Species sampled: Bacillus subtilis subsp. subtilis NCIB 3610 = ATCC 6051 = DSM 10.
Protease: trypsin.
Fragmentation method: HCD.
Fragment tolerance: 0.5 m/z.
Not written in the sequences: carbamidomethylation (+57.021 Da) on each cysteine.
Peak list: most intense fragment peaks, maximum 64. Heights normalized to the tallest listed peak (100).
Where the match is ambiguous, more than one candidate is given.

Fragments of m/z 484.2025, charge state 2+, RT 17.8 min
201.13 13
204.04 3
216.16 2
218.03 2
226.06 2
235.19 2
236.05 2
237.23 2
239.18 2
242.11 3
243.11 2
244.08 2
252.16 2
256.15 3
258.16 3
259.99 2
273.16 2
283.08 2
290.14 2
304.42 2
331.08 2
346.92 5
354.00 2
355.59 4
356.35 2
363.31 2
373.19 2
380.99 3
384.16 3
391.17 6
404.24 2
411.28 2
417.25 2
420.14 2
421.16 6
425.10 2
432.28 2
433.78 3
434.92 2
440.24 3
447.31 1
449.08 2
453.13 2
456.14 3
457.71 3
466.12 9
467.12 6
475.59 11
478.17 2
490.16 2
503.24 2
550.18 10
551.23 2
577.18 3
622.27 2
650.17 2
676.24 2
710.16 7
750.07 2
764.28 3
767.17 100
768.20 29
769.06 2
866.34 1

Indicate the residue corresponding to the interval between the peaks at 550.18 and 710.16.
Taking the difference yields 159.98, in agreement with cysteine (C) with carbamidomethylation, residue mass 160.03.

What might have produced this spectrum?
TVGCEMDR
Confidence in the match: very strong
Could also be: none

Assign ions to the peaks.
{"201.13": "b2", "258.16": "b3", "273.16": "y2-NH3", "290.14": "y2", "355.59": "y5++", "384.16": "y6++", "421.16": "y3", "433.78": "y7++", "550.18": "y4", "551.23": "y4 13C", "710.16": "y5", "767.17": "y6", "768.20": "y6 13C"}

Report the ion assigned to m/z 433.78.
Peak m/z 433.78 -> y7++: the last 7 residues (VGCEMDR), charge 2+.

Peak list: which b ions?
b2 and b3.